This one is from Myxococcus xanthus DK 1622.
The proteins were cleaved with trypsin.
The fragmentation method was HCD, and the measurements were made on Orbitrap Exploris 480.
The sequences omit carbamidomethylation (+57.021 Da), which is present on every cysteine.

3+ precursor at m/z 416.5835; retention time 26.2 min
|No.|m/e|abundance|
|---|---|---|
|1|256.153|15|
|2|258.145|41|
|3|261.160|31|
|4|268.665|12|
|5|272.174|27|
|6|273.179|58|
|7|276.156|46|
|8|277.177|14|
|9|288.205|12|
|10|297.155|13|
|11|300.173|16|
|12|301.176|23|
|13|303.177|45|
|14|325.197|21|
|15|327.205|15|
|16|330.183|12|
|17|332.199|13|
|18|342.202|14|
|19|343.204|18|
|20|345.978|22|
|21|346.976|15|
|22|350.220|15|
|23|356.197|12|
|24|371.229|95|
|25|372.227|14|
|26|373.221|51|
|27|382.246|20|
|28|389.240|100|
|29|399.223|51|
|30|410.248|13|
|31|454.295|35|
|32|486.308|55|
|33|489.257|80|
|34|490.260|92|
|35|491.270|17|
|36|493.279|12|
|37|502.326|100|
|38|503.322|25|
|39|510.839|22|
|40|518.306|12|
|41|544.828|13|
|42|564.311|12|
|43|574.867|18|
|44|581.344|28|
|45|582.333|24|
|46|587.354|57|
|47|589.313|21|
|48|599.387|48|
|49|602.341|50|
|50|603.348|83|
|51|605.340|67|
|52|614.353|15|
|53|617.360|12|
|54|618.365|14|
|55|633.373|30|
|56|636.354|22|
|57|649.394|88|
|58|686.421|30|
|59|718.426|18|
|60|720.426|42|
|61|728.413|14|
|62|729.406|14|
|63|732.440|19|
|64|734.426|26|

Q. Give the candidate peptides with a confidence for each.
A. QKGITAFLLEK, probability 99%

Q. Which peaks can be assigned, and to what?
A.
258.145	y2-H2O
276.156	y2
297.155	b3-NH3
325.197	y5 2+
332.199	internal-AFL
371.229	y3-H2O
389.240	y3
502.326	y4
581.344	b6-H2O
649.394	y5
720.426	y6
728.413	b7-H2O

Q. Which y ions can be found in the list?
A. y2, y3, y4, y5 and y6.

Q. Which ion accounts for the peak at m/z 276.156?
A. Identity of m/z 276.156: y2 - the last 2 residues (EK), charge 1+.

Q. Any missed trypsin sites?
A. Uncut after K2; total 1.

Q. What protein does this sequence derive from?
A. Cyclohex-1-ene-1-carbonyl-CoA dehydrogenase (HNV28_13065, A0A7Y4MR75), residues 178 to 188.